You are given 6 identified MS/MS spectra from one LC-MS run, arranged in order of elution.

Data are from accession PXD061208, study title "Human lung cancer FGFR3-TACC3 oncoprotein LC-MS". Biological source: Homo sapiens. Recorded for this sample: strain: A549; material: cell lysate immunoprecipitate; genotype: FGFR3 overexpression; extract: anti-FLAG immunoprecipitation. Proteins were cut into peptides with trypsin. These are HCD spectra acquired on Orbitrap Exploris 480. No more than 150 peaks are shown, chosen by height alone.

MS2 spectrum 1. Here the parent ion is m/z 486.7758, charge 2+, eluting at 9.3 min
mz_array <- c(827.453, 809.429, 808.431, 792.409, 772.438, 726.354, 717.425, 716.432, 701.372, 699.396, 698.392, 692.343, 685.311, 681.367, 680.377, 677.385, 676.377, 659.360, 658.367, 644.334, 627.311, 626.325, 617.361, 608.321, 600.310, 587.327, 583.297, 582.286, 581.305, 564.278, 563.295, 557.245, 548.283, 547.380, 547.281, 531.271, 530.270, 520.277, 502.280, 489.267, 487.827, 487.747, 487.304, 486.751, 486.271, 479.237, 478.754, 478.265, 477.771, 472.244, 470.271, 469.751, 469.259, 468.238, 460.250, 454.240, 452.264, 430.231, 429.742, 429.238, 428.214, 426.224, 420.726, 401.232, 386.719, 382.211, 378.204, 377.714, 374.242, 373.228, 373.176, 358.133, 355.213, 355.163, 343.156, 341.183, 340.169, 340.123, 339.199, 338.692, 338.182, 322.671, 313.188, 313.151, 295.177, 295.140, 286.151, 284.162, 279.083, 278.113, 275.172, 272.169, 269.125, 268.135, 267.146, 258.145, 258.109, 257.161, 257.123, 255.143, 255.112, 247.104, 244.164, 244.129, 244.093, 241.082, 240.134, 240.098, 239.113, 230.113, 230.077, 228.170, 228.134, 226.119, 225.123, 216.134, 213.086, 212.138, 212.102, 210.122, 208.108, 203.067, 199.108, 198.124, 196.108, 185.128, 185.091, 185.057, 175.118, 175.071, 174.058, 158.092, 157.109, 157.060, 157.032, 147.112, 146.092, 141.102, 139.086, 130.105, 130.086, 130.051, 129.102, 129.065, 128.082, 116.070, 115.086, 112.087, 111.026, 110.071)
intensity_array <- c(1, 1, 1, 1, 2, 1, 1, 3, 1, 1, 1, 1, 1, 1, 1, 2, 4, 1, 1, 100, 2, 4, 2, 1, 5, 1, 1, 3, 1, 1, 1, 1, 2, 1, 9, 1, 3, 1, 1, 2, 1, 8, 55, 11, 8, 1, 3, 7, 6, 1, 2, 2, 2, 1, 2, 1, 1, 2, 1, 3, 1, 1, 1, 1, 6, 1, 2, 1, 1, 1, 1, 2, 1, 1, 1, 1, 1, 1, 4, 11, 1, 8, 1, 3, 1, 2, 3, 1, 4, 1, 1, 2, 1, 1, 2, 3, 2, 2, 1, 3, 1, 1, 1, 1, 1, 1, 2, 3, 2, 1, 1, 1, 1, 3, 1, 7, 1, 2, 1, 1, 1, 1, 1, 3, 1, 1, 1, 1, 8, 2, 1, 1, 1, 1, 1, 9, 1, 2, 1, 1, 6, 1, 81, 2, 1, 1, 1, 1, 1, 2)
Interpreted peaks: 147.112 [y1 +K], 275.172 [y2 +Q], 374.242 [y3 +V], 489.267 [y4 +D], 617.361 [y5 +K], 716.432 [y6 +V], 257.123 [b2 +QQ], 698.392 [b6], 129.102 [y1-H2O], 130.086 [y1-NH3], 257.161 [y2-H2O], 258.145 [y2-NH3], 472.244 [y4-NH3], 699.396 [y6-NH3], 827.453 [y7-NH3], 239.113 [b2-H2O], 240.098 [b2-NH3], 338.182 [b3-H2O], 581.305 [b5-H2O], 582.286 [b5-NH3], 680.377 [b6-H2O], 681.367 [b6-NH3], 341.183 [b6-NH3++], 808.431 [b7-H2O], 809.429 [b7-NH3], 477.771 [precursor-H2O++], 478.265 [precursor-NH3++], 130.105 [y1-H2O isotope]
Top hit: QQVKDVQK
Estimated confidence: fairly high, 90%
Matched intensity: 28%; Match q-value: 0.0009; From protein: Ribosome biogenesis protein BRX1 homolog (BRIX1, Q8TDN6); Observed mass: 971.537 Da
Probable co-eluting peptide: DSKPSSTPR (2+), giving 175.118 [y1], 203.067 [b2], 428.214 [b4], 460.250 [y4], 547.281 [y5], 644.334 [y6]

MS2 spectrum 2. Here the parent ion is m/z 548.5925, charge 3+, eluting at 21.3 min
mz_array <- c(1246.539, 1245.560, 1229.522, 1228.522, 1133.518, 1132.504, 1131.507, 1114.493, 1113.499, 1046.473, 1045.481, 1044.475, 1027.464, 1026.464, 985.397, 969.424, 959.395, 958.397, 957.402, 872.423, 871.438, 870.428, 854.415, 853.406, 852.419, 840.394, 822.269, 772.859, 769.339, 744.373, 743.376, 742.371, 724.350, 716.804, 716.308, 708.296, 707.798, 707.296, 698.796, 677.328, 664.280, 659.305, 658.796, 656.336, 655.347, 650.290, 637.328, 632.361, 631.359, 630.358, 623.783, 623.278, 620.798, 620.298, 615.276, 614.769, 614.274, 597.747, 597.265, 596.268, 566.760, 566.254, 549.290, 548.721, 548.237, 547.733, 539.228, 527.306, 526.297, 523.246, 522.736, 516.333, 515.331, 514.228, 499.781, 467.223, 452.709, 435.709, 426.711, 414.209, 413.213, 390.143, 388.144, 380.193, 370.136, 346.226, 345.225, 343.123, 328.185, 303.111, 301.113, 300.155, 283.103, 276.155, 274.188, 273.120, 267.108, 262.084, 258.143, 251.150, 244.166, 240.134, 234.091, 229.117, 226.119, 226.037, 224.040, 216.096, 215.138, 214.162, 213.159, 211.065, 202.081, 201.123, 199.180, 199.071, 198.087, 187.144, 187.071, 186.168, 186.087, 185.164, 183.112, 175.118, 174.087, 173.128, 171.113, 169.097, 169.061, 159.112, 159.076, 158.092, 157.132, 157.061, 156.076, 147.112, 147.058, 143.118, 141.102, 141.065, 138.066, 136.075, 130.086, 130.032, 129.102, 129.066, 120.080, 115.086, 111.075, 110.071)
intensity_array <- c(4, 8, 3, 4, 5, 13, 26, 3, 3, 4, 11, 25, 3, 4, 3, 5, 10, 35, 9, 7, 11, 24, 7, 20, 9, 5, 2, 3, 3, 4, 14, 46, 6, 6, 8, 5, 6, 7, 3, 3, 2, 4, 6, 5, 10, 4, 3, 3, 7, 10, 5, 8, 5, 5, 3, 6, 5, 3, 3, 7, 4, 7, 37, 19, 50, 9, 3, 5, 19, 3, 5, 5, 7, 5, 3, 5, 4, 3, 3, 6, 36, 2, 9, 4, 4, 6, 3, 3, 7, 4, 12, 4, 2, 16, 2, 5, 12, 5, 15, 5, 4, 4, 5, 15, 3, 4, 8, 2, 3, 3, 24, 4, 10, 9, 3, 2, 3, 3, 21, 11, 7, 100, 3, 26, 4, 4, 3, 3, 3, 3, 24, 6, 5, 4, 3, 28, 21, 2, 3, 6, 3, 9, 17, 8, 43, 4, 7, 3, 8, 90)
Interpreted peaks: 147.112 [y1 +K], 276.155 [y2 +E], 413.213 [y3 +H], 526.297 [y4 +L], 742.371 [y6 +SE], 870.428 [y7 +Q], 1044.475 [y8 +C[+71.0371]], 522.736 [y8++], 1131.507 [y9 +S], 566.254 [y9++], 1245.560 [y10 +N], 623.278 [y10++], 658.796 [y11++ +A], 716.308 [y12++ +D], 772.859 [y13++ +L], 213.159 [b2 +VL], 328.185 [b3 +D], 129.102 [y1-H2O], 130.086 [y1-NH3], 258.143 [y2-H2O], 637.328 [y5-H2O], 852.419 [y7-H2O], 853.406 [y7-NH3], 426.711 [y7-H2O++], 1026.464 [y8-H2O], 514.228 [y8-NH3++], 1113.499 [y9-H2O], 1228.522 [y10-NH3], 614.274 [y10-H2O++], 614.769 [y10-NH3++], 650.290 [y11-NH3++], 185.164 [a2], 158.092 [int(AN-CO)], 159.076 [int(DA-CO)], 174.087 [int(NS-CO)], 186.087 [int(AN)], 187.071 [int(DA)], 198.087 [int(QS-H2O)], 201.123 [int(LD-CO)], 202.081 [int(NS)], 216.096 [int(QS)], 229.117 [int(LD)], 234.091 [int(SC[+71.0371]-CO)], 251.150 [int(LH)], 262.084 [int(SC[+71.0371])], 267.108 [int(HE)], 273.120 [int(ANS)], 300.155 [int(LDA)], 301.113 [int(DAN)], 303.111 [int(C[+71.0371]Q)], 380.193 [int(ELH)], 388.144 [int(DANS)], 390.143 [int(SC[+71.0371]Q)], 467.223 [int(SELH)], 110.071 [immonium H], 111.075 [immonium H isotope], 186.168 [a2 isotope], 214.162 [b2 isotope], 566.760 [y9++ isotope], 615.276 [y10-NH3++ isotope], 623.783 [y10++ isotope], 716.804 [y12++ isotope], 743.376 [y6 isotope], 744.373 [y6 2nd isotope], 854.415 [y7-NH3 isotope], 871.438 [y7 isotope], 1027.464 [y8-H2O isotope], 1045.481 [y8 isotope], 1114.493 [y9-H2O isotope], 1132.504 [y9 isotope], 1133.518 [y9 2nd isotope], 1229.522 [y10-NH3 isotope]
Top hit: VLDANSC[+71.0371]QSELHEK
Estimated confidence: fairly high, 90%
From protein: Serine/threonine-protein kinase MARK2 (MARK2, Q7KZI7); Observed mass: 1642.756 Da

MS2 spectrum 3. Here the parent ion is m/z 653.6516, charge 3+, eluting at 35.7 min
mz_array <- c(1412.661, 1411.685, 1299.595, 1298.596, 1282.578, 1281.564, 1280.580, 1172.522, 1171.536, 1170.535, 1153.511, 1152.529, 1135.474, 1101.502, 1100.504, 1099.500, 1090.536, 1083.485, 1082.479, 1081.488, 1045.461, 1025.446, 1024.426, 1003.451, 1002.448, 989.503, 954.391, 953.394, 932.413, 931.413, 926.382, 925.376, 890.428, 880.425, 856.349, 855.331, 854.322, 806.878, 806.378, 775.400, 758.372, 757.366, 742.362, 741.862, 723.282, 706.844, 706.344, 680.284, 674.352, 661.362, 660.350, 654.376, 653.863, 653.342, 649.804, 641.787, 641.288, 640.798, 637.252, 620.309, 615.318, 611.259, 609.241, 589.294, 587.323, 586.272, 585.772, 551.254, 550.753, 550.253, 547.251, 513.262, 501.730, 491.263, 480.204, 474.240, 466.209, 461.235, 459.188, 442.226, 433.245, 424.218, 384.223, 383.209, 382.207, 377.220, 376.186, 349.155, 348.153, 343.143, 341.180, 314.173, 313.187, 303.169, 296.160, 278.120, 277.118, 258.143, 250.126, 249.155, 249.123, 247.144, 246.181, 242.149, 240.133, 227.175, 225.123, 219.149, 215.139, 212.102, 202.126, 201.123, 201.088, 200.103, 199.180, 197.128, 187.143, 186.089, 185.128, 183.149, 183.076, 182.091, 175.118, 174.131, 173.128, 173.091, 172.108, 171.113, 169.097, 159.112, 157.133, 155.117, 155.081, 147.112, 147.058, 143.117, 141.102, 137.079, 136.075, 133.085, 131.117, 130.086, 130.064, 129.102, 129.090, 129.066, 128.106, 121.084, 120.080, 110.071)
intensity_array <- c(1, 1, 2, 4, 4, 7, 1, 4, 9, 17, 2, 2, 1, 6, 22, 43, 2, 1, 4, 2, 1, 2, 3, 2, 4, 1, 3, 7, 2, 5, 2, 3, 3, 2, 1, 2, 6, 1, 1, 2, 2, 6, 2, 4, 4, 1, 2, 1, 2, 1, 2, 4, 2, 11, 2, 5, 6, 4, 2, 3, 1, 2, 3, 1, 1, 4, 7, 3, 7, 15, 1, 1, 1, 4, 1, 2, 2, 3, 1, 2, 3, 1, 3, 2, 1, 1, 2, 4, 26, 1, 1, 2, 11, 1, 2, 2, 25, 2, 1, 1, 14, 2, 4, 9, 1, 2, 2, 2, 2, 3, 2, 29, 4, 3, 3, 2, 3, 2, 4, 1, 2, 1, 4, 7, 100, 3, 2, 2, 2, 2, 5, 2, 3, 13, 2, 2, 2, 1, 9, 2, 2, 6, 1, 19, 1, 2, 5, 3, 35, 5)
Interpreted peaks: 147.112 [y1 +K], 246.181 [y2 +V], 377.220 [y3 +M], 491.263 [y4 +N], 620.309 [y5 +E], 757.366 [y6 +H], 931.413 [y7 +C[+71.0371]], 466.209 [y7++], 1002.448 [y8 +A], 501.730 [y8++], 1099.500 [y9 +P], 550.253 [y9++], 1170.535 [y10 +A], 585.772 [y10++], 1298.596 [y11 +Q], 649.804 [y11++], 1411.685 [y12 +L], 706.344 [y12++], 741.862 [y13++ +A], 806.378 [y14++ +E], 201.123 [b2 +TV], 129.102 [y1-H2O], 130.086 [y1-NH3], 474.240 [y4-NH3], 1081.488 [y9-H2O], 1082.479 [y9-NH3], 1152.529 [y10-H2O], 1153.511 [y10-NH3], 1280.580 [y11-H2O], 1281.564 [y11-NH3], 640.798 [y11-H2O++], 641.288 [y11-NH3++], 173.128 [a2], 141.102 [int(AP-CO)], 157.133 [int(AL-CO)], 169.097 [int(AP)], 172.108 [int(QA-CO)], 173.091 [int(EA-CO)], 183.076 [int(EA-H2O)], 185.128 [int(AL)], 200.103 [int(QA)], 201.088 [int(EA)], 219.149 [int(VF-CO)], 240.133 [int(APA)], 242.149 [int(LQ)], 247.144 [int(VF)], 249.123 [int(FE-CO)], 277.118 [int(FE)], 296.160 [int(EAL-H2O)], 313.187 [int(ALQ)], 314.173 [int(EAL)], 343.143 [int(PAC[+71.0371])], 348.153 [int(FEA)], 376.186 [int(VFE)], 384.223 [int(ALQA)], 442.226 [int(EALQ)], 461.235 [int(FEAL)], 480.204 [int(PAC[+71.0371]H)], 609.241 [int(PAC[+71.0371]HE)], 723.282 [int(PAC[+71.0371]HEN)], 110.071 [immonium H], 120.080 [immonium F], 121.084 [immonium F isotope], 174.131 [a2 isotope], 202.126 [b2 isotope], 250.126 [int(FE-CO) isotope], 278.120 [int(FE) isotope], 349.155 [int(FEA) isotope], 550.753 [y9++ isotope], 551.254 [y9++ 2nd isotope], 586.272 [y10++ isotope], 641.787 [y11-NH3++ isotope], 706.844 [y12++ isotope], 742.362 [y13++ isotope], 758.372 [y6 isotope], 806.878 [y14++ isotope], 932.413 [y7 isotope], 1003.451 [y8 isotope], 1083.485 [y9-NH3 isotope], 1100.504 [y9 isotope], 1101.502 [y9 2nd isotope], 1171.536 [y10 isotope], 1282.578 [y11-NH3 isotope], 1299.595 [y11 isotope]
Top hit: TVFEALQAPAC[+71.0371]HENMVK
Estimated confidence: fairly high, 90%
From protein: AP-2 complex subunit alpha-1 (AP2A1, O95782); Observed mass: 1957.933 Da

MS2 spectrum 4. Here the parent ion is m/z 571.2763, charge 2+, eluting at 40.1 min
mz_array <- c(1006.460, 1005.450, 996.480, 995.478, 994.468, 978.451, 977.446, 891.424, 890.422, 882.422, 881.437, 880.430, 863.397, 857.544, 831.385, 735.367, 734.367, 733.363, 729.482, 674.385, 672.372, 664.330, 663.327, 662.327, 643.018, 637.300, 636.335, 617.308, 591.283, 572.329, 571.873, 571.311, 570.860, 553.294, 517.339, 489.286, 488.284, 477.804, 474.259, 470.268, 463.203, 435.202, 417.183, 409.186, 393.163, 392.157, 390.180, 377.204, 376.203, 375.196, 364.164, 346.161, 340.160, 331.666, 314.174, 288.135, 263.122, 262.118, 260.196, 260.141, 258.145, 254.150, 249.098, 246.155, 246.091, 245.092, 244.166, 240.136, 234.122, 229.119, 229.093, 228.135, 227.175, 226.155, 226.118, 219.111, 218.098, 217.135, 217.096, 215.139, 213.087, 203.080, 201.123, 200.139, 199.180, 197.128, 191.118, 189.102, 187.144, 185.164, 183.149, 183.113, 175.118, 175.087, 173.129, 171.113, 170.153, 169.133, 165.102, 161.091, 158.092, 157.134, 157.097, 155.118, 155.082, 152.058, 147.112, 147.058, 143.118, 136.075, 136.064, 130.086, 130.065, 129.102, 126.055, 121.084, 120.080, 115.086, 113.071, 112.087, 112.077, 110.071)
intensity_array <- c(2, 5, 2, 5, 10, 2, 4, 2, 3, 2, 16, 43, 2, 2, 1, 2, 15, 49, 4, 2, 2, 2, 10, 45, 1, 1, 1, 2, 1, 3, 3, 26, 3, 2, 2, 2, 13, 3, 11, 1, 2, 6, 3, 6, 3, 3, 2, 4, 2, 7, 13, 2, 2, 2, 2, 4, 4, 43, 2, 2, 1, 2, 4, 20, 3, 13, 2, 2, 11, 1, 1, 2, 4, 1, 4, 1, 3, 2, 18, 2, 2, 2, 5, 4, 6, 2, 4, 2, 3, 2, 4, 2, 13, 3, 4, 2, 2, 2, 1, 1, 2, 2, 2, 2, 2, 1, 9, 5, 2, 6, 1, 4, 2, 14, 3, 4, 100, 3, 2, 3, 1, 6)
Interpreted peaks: 175.118 [y1 +R], 246.155 [y2 +A], 375.196 [y3 +E], 488.284 [y4 +L], 662.327 [y5 +C[+71.0371]], 331.666 [y5++], 733.363 [y6 +A], 880.430 [y7 +F], 994.468 [y8 +N], 262.118 [b2 +FN], 409.186 [b3 +F], 158.092 [y1-NH3], 470.268 [y4-H2O], 863.397 [y7-NH3], 977.446 [y8-NH3], 245.092 [b2-NH3], 392.157 [b3-NH3], 234.122 [a2], 191.118 [int(FA-CO)], 219.111 [int(FA)], 246.091 [int(AC[+71.0371])], 260.141 [int(C[+71.0371]L-CO)], 288.135 [int(C[+71.0371]L)], 112.087 [immonium R-NH3], 120.080 [immonium F], 121.084 [immonium F isotope], 263.122 [b2 isotope], 376.203 [y3 isotope], 489.286 [y4 isotope], 663.327 [y5 isotope], 664.330 [y5 2nd isotope], 734.367 [y6 isotope], 735.367 [y6 2nd isotope], 881.437 [y7 isotope], 978.451 [y8-NH3 isotope], 995.478 [y8 isotope], 996.480 [y8 2nd isotope]
Top hit: FNFAC[+71.0371]LEAR
Estimated confidence: fairly high, 90%
From protein: Malonyl-CoA-acyl carrier protein transacylase, mitochondrial (MCAT, Q8IVS2); Observed mass: 1140.538 Da

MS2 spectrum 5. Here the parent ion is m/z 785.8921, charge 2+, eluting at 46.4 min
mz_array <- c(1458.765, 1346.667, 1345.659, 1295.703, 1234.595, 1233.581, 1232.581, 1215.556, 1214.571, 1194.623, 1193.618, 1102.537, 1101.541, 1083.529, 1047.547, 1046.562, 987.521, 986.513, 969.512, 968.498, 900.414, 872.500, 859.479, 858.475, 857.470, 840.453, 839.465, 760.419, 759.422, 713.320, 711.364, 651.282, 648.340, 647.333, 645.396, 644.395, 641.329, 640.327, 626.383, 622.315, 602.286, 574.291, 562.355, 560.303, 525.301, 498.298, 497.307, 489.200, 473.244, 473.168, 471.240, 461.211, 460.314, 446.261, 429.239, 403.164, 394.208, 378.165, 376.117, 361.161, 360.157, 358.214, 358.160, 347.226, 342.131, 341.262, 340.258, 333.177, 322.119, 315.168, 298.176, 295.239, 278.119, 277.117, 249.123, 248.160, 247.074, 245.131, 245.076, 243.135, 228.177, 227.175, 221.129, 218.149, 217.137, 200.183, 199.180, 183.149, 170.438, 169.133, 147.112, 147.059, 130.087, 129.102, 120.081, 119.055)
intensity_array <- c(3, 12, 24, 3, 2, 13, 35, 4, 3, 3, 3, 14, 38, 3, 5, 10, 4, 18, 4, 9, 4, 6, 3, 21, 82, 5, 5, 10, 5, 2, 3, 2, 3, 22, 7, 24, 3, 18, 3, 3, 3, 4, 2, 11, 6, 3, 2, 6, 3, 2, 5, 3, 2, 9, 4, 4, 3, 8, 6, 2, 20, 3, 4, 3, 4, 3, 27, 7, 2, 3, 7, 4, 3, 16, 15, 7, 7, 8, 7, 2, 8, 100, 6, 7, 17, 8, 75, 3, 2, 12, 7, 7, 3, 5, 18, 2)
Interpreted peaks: 147.112 [y1 +K], 248.160 [y2 +T], 347.226 [y3 +V], 460.314 [y4 +L], 644.395 [y6 +PS], 759.422 [y7 +D], 872.500 [y8 +L], 1046.562 [y9 +C[+71.0371]], 1193.618 [y10 +F], 277.117 [b2 +FE], 378.165 [b3 +T], 129.102 [y1-H2O], 130.087 [y1-NH3], 626.383 [y6-H2O], 360.157 [b3-H2O], 249.123 [a2], 120.081 [immonium F], 278.119 [b2 isotope], 361.161 [b3-H2O isotope], 645.396 [y6 isotope], 1194.623 [y10 isotope]
Top hit: FETFC[+71.0371]LDPSLVTK
Estimated confidence: fairly high, 90%
From protein: Signal recognition particle subunit SRP68 (SRP68, Q9UHB9); Observed mass: 1569.770 Da

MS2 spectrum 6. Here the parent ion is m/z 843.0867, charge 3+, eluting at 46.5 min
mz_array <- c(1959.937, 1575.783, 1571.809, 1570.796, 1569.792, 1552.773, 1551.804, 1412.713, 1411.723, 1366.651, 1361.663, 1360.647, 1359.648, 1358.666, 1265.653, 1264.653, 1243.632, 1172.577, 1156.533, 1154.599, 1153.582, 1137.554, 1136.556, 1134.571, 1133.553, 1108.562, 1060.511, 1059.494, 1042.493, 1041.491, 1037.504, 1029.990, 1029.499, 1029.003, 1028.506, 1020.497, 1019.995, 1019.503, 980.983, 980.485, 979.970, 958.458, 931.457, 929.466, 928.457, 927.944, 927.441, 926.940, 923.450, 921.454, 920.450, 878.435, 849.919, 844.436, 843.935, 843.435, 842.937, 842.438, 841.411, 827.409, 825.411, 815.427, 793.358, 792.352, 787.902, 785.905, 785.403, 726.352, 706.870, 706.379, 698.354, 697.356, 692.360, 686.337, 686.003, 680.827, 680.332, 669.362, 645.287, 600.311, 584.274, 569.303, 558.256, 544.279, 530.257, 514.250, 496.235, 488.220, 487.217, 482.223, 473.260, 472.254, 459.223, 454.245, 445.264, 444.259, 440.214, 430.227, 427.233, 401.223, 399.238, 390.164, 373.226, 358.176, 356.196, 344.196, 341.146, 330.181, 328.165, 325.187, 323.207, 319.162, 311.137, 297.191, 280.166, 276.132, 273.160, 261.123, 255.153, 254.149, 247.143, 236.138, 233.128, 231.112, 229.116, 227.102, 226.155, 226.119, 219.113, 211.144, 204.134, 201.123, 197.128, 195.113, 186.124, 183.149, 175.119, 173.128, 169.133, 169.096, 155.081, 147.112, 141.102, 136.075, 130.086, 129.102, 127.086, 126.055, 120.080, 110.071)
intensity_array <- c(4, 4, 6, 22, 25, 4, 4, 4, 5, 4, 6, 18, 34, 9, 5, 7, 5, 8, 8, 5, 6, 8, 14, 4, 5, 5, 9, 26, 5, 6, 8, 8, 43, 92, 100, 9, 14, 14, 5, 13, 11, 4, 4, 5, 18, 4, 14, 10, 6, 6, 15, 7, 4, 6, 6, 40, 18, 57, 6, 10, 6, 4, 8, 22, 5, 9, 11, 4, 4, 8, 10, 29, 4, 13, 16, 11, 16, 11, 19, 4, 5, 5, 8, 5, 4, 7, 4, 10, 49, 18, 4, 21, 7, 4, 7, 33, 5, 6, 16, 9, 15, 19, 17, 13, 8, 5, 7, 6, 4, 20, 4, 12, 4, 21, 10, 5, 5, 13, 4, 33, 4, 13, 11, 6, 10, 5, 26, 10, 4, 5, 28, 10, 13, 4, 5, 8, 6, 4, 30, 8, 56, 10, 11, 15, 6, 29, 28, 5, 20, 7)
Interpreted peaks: 147.112 [y1 +K], 204.134 [y2 +G], 319.162 [y3 +D], 482.223 [y4 +Y], 645.287 [y5 +Y], 792.352 [y6 +F], 920.450 [y7 +K], 1019.503 [y8 +V], 1133.553 [y9 +N], 1359.648 [y11 +PE], 680.332 [y11++], 1569.792 [y13 +PL], 785.403 [y13++], 849.919 [y14++ +E], 931.457 [y15++ +Y], 979.970 [y16++ +P], 1028.506 [y17++ +P], 155.081 [b2 +GP], 254.149 [b3 +V], 401.223 [b4 +F], 472.254 [b5 +A], 569.303 [b6 +P], 958.458 [b9 +PYE], 129.102 [y1-H2O], 130.086 [y1-NH3], 186.124 [y2-H2O], 1551.804 [y13-H2O], 1552.773 [y13-NH3], 841.411 [y14-NH3++], 236.138 [b3-H2O], 454.245 [b5-H2O], 1037.504 [b10-H2O], 127.086 [a2], 226.155 [a3], 444.259 [a5], 141.102 [int(AP-CO)], 169.096 [int(AP)], 169.133 [int(PV-CO)], 183.149 [int(PL-CO)], 195.113 [int(PP)], 197.128 [int(PV)], 211.144 [int(PL)], 219.113 [int(FA)], 227.102 [int(EP)], 233.128 [int(PY-CO)], 247.143 [int(VF)], 261.123 [int(PY)], 311.137 [int(FY)], 341.146 [int(PEN)], 344.196 [int(PVF)], 358.176 [int(PPY)], 390.164 [int(PYE)], 440.214 [int(PENV)], 487.217 [int(PPYE)], 697.356 [int(PPYEPL)], 120.080 [immonium F], 136.075 [immonium Y], 255.153 [b3 isotope], 445.264 [a5 isotope], 473.260 [b5 isotope], 488.220 [int(PPYE) isotope], 680.827 [y11++ isotope], 698.354 [int(PPYEPL) isotope], 785.905 [y13++ isotope], 793.358 [y6 isotope], 921.454 [y7 isotope], 1029.003 [y17++ isotope], 1029.499 [y17++ 2nd isotope], 1360.647 [y11 isotope], 1570.796 [y13 isotope], 1571.809 [y13 2nd isotope]
Top hit: GPVFAPPYEPLPENVKFYYDGK
Estimated confidence: high, 99%
Matched intensity: 62%; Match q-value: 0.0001; From protein: DNA topoisomerase 1 (TOP1, P11387); Observed mass: 2526.238 Da